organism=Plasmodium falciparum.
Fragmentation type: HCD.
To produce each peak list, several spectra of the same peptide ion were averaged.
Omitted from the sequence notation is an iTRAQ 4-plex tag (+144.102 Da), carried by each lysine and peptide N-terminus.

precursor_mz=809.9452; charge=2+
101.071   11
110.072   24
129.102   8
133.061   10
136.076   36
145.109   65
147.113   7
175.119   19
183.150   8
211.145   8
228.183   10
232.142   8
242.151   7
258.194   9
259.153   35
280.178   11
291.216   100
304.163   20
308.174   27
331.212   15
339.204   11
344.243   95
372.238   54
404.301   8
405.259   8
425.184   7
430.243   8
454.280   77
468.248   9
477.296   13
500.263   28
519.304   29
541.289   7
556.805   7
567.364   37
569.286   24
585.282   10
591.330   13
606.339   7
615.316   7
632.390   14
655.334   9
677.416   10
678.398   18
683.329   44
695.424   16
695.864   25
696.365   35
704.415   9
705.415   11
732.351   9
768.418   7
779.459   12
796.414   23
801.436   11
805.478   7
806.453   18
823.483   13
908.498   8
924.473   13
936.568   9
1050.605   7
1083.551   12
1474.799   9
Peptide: YFNNLQQLYK
Probability correct: 99%
PTMs: only the fixed ones | Calculated monoisotopic mass: 1617.8759 Da | Stretches of unproven order: F2-N3
Peak assignments: y1 = 291.216 | y2 = 454.280 | y3 = 567.364 | y4 = 695.424 | y5 = 823.483 | y6 = 936.568 | y7 = 1050.605 | b1 = 308.174 | b3 = 569.286 | b4 = 683.329 | b5 = 796.414 | b6 = 924.473 | y4-H2O = 677.416 | y4-NH3 = 678.398 | y5-NH3 = 806.453 | a1 = 280.178 | a3 = 541.289 | a4 = 655.334 | a5 = 768.418 | prec-NH3++ = 801.436 | imm(Q) = 101.071 | imm(Y) = 136.076 | whole tag = 145.109